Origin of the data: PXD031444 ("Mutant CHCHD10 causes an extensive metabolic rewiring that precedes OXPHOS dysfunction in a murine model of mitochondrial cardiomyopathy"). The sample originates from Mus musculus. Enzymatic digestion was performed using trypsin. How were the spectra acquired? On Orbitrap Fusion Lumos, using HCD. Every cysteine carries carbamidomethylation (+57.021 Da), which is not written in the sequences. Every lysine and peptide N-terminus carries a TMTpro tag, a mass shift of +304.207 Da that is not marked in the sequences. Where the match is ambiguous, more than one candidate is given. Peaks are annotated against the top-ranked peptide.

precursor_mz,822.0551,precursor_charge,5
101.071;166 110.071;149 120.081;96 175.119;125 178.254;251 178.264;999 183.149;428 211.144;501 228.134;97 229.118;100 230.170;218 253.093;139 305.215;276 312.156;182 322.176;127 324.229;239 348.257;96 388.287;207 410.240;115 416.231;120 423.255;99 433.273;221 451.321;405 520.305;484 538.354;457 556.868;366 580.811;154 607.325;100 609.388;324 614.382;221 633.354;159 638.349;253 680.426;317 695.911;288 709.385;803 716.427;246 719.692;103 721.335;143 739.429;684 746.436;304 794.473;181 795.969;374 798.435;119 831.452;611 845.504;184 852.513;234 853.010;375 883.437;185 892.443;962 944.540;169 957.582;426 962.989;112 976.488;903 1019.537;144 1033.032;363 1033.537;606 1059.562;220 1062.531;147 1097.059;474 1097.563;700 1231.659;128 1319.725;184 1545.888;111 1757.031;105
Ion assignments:
- y1 +K, 451.321
- y2 +S, 538.354
- y3 +A, 609.388
- y4 +A, 680.426
- y5++ +K, 556.868
- y6++ +D, 614.382
- y7++ +Y, 695.911
- y8++ +S, 739.429
- y9++ +I, 795.969
- y10++ +L, 852.513
- y12++ +PL, 957.582
- b1 +Q, 433.273
- b2 +S, 520.305
- b4 +PV, 716.427
- b5 +D, 831.452
- b6 +I, 944.540
- b7 +D, 1059.562
- b9 +TA, 1231.659
- b14++, 892.443
- b16++ +PA, 976.488
- b17++ +L, 1033.032
- b18++ +Q, 1097.059
- b14-H2O++, 883.437
- PL-CO internal, 183.149
- PL internal, 211.144
- DI internal, 229.118
- HD internal, 253.093
- PVD internal, 312.156
- PLL internal, 324.229
- PALQ internal, 410.240
- SYDK internal, 798.435
- imm. Q, 101.071
- imm. H, 110.071
- intact tag, 305.215
- y10++ 13C, 853.010
- b17++ 13C, 1033.537
- b18++ 13C, 1097.563
Putative peptide: QSPVDIDTATAQHDPALQPLLISYDKAASK, very high
Modifications: only the fixed ones
Theoretical neutral mass: 4105.2517 Da
Bond coverage: 21 of 29
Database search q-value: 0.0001
Precursor neutral mass: 4105.239 Da
Residues whose order the peaks leave open: P3-V4, T8-A9, T10-D14, P15-A16, P19-L20